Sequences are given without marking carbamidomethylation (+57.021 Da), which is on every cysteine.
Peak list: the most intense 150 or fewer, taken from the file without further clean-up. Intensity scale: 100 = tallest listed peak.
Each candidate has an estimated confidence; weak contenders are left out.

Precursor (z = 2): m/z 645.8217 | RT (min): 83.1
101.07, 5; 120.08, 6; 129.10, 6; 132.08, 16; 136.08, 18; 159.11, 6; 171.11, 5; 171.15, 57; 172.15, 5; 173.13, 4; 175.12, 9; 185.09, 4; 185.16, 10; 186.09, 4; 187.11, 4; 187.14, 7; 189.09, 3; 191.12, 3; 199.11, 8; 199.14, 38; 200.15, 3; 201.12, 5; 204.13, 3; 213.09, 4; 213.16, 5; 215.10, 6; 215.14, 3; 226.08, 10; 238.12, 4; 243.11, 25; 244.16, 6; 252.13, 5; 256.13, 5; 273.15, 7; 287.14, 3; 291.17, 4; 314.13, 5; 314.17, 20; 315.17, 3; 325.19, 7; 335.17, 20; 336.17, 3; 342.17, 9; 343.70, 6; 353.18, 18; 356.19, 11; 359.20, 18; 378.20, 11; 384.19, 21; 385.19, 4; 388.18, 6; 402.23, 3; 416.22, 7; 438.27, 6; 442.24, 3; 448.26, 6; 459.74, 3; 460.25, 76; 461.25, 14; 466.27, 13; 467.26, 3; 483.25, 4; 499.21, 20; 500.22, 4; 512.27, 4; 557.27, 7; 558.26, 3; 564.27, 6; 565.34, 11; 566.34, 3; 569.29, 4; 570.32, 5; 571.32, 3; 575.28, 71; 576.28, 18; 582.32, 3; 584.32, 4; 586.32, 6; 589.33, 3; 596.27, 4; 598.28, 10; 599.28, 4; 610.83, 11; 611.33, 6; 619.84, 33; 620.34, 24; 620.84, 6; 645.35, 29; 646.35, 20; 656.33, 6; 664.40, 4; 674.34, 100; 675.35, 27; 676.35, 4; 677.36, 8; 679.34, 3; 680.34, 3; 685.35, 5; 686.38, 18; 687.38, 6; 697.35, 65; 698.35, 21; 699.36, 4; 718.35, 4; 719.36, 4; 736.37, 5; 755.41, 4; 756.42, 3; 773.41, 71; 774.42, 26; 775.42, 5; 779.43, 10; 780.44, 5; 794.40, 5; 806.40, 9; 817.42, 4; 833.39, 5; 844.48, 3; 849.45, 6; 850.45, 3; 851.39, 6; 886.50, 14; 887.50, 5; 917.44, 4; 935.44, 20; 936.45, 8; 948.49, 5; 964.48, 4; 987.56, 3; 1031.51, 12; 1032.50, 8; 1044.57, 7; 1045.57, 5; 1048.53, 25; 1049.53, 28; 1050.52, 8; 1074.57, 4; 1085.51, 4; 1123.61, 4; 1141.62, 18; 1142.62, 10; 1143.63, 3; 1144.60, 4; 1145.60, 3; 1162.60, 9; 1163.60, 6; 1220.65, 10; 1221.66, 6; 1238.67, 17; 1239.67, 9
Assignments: 204.13 y2; 291.17 y3; 378.20 y4; 564.27 y5; 677.36 y6; 806.40 y7; 935.44 y8; 1048.53 y9; 243.11 b2; 356.19 b3; 129.10 y1-H2O; 187.11 y2-NH3; 273.15 y3-H2O; 917.44 y8-H2O; 1031.51 y9-NH3; 226.08 b2-NH3; 101.07 imm Q; 936.45 y8 isotope; 1032.50 y9-NH3 isotope
Proposed peptide: NQLEELWSSGK (0.90)
Molecular formula: C56H87N15O20
Share of listed intensity explained: 11%
Backbone bonds with an ion: 8 of 10
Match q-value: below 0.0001
Order not fixed by the main ion series: N1-Q2, G10-K11
Looks chimeric with: VVDPTGQPPGTIVVDTPSR, 3+, precursor 645.68. Ions: 175.12 y1; 199.14 b2; 314.17 b3; 359.20 y3; 460.25 y4; 512.27 b5; 569.29 b6; 575.28 y5; 674.34 y6; 697.35 b7; 773.41 y7; 794.40 b8; 886.50 y8; 1044.57 y10; 1049.53 b11; 1141.62 y11; 1162.60 b12; 1238.67 y12

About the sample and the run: The proteins underwent trypsin digestion. Acquired on Orbitrap Exploris 480 with HCD.